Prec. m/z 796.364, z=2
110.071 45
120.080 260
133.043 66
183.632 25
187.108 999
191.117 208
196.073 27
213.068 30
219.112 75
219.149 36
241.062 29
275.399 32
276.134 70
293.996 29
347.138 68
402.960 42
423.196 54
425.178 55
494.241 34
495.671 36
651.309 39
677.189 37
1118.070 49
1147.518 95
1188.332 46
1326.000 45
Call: AFQFVETHGEVC[Carbamidomethyl]PA (70%)
Neutral mass: 1590.713 Da
Ion assignments: 110.071 (imm(H)), 120.080 (imm(F)), 133.043 (imm(C(cam))), 187.108 (y2), 191.117 (a2), 219.112 (b2), 276.134 (int FQ), 347.138 (y3), 423.196 (int HGEV), 425.178 (int ETHG), 494.241 (b4)

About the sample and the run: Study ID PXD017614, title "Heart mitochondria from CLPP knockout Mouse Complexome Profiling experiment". Sample source (organism): Mus musculus. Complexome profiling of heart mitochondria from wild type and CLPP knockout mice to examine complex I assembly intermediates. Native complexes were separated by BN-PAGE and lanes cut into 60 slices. Sample conditions: material: heart mitochondria; extract: digitonin, BN-PAGE gel slices. Enzymatic digestion was performed using trypsin. Instrument = Q Exactive. Charge deconvolution was applied to those fragments whose charge was readable.